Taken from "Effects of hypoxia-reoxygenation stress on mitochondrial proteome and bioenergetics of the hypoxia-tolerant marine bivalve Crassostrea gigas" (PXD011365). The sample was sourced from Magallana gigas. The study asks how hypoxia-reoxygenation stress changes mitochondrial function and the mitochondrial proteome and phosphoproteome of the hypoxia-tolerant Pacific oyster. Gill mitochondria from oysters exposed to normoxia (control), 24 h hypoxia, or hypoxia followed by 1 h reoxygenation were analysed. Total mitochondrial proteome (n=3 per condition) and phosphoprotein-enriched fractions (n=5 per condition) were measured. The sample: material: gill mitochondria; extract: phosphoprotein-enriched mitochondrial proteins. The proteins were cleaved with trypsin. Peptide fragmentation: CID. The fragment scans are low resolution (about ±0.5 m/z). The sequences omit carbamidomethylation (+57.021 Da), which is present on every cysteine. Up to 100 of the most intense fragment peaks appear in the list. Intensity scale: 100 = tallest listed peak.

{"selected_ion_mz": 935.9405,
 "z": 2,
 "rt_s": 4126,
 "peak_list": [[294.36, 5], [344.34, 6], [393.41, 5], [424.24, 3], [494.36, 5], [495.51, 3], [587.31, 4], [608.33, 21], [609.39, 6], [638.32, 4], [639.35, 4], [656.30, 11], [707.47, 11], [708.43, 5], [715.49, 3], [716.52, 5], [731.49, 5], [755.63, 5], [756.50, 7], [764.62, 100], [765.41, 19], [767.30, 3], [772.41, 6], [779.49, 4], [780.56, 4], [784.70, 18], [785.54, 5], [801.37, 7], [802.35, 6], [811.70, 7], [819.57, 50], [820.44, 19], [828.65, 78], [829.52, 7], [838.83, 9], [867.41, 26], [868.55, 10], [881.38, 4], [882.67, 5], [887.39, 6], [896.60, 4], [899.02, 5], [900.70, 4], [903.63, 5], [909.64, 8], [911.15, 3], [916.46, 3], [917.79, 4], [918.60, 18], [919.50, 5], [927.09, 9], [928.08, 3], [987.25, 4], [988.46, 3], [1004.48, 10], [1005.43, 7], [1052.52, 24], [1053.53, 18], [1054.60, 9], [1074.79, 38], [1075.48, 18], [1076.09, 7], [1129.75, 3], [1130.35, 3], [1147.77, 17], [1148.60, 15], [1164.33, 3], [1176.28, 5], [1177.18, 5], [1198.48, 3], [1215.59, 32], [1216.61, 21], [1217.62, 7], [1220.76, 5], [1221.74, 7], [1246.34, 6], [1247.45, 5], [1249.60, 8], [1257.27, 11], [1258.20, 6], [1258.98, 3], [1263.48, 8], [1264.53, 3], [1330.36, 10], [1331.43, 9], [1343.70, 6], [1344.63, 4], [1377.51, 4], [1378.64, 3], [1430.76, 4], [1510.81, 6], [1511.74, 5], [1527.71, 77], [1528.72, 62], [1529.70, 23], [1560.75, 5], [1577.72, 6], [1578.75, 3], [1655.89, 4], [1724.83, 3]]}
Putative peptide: SQQPSQYNACVNTVFK (confidence 0.99)
Mods: only the fixed ones | Calculated monoisotopic mass: 1869.8679 Da | Mass error: -0.8 ppm | Backbone bonds with an ion: 12 of 15 | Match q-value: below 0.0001 | Residues whose order the peaks leave open: S1-Q2, N8-A9, T13-V14
Matched peaks:
494.36	y4
608.33	y5 +N
707.47	y6 +V
867.41	y7 +C
1052.52	y9 +NA
1215.59	y10 +Y
1343.70	y11 +Q
1430.76	y12 +S
1527.71	y13 +P
764.62	y13++
1655.89	y14 +Q
828.65	y14++
656.30	b6
1004.48	b9 +YNA
1263.48	b11 +CV
1377.51	b12 +N
1577.72	b14 +TV
1724.83	b15 +F
1198.48	y10-NH3
424.24	b4-NH3
638.32	b6-H2O
639.35	b6-NH3
801.37	b7-H2O
916.46	b8-NH3
1560.75	b14-NH3
819.57	y14-H2O++ or b7
927.09	parent-H2O++
609.39	y5 M+1
708.43	y6 M+1
868.55	y7 M+1
1005.43	b9 M+1
1053.53	y9 M+1
1216.61	y10 M+1
1264.53	b11 M+1
1344.63	y11 M+1
1378.64	b12 M+1
1528.72	y13 M+1
1578.75	b14 M+1